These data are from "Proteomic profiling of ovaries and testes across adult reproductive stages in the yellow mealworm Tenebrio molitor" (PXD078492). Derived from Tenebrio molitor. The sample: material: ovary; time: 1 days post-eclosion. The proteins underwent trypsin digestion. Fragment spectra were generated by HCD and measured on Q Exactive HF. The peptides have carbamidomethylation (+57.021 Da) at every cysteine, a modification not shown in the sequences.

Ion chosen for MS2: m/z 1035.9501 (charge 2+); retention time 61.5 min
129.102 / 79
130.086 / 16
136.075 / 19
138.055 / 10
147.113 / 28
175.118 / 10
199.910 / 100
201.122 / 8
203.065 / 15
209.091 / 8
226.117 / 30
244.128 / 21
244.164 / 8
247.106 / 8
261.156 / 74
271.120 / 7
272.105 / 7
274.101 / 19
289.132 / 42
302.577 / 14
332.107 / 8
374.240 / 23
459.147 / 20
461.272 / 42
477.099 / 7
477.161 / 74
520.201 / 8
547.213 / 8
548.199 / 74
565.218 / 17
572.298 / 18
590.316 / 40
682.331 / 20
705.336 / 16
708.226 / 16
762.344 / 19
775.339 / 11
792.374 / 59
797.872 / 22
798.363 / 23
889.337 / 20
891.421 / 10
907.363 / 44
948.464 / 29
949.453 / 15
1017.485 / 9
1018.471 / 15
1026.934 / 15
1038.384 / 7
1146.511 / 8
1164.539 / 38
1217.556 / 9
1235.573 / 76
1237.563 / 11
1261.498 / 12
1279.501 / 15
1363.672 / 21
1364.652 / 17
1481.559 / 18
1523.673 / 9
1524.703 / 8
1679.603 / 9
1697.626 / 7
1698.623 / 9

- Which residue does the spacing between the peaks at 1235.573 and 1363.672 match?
  Here the gap is 128.099, a match for lysine (K) with its residue mass of 128.095.

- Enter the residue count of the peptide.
  19 amino acid residues.

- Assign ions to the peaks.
  147.113,y1 +K
261.156,y2 +N
374.240,y3 +L
461.272,y4 +S
590.316,y5 +E
705.336,y6 +D
792.374,y7 +S
948.464,y9 +GV
1164.539,y11 +ES
1235.573,y12 +A
1363.672,y13 +K
682.331,y13^2+
797.872,y15^2+ +AC
477.161,b4
548.199,b5 +A
708.226,b6 +C
907.363,b8 +KA
129.102,y1-18
130.086,y1-17
244.128,y2-17
572.298,y5-18
775.339,y7-17
1017.485,y10-18
1018.471,y10-17
1217.556,y12-18
459.147,b4-18
247.106,a2
520.201,a5
1026.934,precursor-18^2+
201.122,int SL
203.065,int SD
274.101,int SDA
289.132,int CK
332.107,int SDE
136.075,immonium Y

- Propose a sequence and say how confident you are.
  (pyro)-QYSDACKAESGVSDESLNK (very high, 99%)

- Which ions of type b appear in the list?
  b4, b5, b6 and b8.

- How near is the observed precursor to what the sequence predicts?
  The error is +0.4 ppm, given a calculated m/z of 1035.9497.

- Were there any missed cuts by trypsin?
  Yes: after K7 (1 in all).